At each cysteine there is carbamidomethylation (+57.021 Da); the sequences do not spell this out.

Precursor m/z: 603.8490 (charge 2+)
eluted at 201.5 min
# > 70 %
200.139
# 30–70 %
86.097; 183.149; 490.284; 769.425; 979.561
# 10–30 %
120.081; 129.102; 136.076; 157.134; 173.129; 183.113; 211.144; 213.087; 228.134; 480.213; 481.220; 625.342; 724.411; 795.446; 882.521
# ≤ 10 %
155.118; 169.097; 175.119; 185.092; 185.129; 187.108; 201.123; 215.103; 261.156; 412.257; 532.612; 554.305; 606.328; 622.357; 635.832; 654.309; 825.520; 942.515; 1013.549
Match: NIPIFTFINK
Confidence: very strong
Molecular formula: C59H91N13O14
Precursor mass error: +2.2 ppm
Share of listed intensity explained: 60%
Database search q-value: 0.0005
Stretches of unproven order: N1-I2, P3-I4, T6-I8, N9-K10
Annotation: {"a2+": 200.139, "immonium L/I": 86.097, "y8+": 979.561, "y8++": 490.284, "int. IP-CO": 183.149, "y6+": 769.425, "immonium F": 120.081, "int. IP": 211.144, "b2+": 228.134, "y1-H2O+": 129.102, "y5+": 622.357, "y2+": 261.156, "int. PIFTF": 606.328}
Likely co-fragmented peptide: VDPDLGAEAFAVAEHLR/3 at m/z 603.98, with y1+ 175.119, b2+ 215.103, y4+ 554.305, y5+ 625.342, y6+ 724.411, y7+ 795.446, y8+ 942.515, y9+ 1013.549

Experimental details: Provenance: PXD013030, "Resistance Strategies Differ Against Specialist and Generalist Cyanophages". Experimental condition: organism: Synechococcus; treatment: cyanophage infection. Enzymatic digestion was performed using trypsin. Data were collected with HCD fragmentation on Q Exactive.